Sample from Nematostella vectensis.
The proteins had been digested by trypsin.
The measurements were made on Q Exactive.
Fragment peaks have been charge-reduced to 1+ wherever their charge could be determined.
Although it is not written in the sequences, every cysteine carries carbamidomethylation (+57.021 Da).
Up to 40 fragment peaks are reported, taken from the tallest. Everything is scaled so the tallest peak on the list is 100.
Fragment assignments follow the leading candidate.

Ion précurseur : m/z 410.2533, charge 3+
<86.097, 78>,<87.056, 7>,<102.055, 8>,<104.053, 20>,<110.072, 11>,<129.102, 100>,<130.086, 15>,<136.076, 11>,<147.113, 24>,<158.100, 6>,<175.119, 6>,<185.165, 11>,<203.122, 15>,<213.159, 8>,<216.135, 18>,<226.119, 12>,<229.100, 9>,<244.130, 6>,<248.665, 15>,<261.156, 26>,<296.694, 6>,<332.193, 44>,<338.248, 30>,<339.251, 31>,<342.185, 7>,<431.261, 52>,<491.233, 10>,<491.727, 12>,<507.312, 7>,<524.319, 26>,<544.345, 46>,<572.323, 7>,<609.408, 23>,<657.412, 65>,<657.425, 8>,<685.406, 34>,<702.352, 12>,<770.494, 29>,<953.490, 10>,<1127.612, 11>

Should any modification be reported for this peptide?
No, there is none to report.

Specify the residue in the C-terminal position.
K = lysine.

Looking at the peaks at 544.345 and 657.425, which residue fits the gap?
Difference 113.080, in line with leucine or isoleucine (L/I) (residue mass 113.084).

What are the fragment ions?
y(1) (147.113); y(2) (261.156); y(3) (332.193); y(4) (431.261); y(5) (544.345); y(6) (657.425); y(9)^2 (507.312); b(2) (216.135); b(5) (572.323); b(6) (685.406); y(1)-H2O (129.102); y(1)-NH3 (130.086); y(2)-NH3 (244.130); a(6) (657.412); internal LV-CO (185.165); internal LV (213.159); internal PM (229.100); internal PMI (342.185); immonium L/I (86.097); immonium N (87.056); immonium M (104.053)

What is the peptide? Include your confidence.
1) SKKPMILVANK - very strong

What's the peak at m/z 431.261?
m/z: 431.261 | Ion: y(4) | Description: the last 4 residues (VANK), charge 1+

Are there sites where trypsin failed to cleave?
Cleavage was missed after K2, for a total of 1.

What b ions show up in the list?
b2, b5 and b6.